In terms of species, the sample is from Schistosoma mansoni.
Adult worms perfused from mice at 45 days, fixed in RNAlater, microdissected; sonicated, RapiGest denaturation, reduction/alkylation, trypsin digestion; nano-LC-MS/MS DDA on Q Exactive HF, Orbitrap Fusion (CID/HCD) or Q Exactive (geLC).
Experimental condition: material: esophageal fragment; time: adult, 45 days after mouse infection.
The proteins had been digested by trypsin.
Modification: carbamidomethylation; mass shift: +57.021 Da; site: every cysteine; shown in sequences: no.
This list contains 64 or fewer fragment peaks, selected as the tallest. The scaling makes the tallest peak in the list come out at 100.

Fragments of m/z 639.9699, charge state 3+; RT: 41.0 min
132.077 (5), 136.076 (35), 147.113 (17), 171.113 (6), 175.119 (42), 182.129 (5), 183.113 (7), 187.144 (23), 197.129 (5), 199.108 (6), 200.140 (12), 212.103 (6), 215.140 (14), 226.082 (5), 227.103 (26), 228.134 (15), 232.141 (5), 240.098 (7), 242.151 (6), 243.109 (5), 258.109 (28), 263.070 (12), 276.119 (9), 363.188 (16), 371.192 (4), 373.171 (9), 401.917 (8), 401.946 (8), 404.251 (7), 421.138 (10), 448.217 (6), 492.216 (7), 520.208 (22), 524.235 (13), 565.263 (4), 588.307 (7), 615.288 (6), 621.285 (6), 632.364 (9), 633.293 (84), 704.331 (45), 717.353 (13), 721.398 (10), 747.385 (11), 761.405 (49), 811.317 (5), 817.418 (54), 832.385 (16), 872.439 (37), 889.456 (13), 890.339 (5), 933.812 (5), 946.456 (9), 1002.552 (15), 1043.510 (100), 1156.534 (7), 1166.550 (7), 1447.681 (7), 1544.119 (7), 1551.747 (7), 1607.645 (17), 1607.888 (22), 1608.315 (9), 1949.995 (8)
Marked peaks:
- y1 +R, 175.119
- y4 +SAD, 448.217
- y7 +AGQ, 704.331
- y8 +L, 817.418
- y9 +E, 946.456
- y10 +P, 1043.510
- b2 +M[+15.9949]D, 263.070
- b4 +SA, 421.138
- b5 +V, 520.208
- b6 +L, 633.293
- b6-H2O, 615.288
- a5, 492.216
- int(LAG), 242.151
- int(ELAG), 371.192
- int(DSAV), 373.171
Likeliest peptide: M[+15.9949]DSAVLNQPELAGQSADR
Est. probability: 99%
Monoisotopic mass: 1916.8898 Da | Share of listed intensity explained: 41% | Backbone bonds with an ion: 10 of 17 | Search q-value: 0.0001 | Measured neutral mass: 1916.888 Da | Residues whose order the peaks leave open: M1-D2, S3-A4, N7-Q8, A12-Q14, S15-D17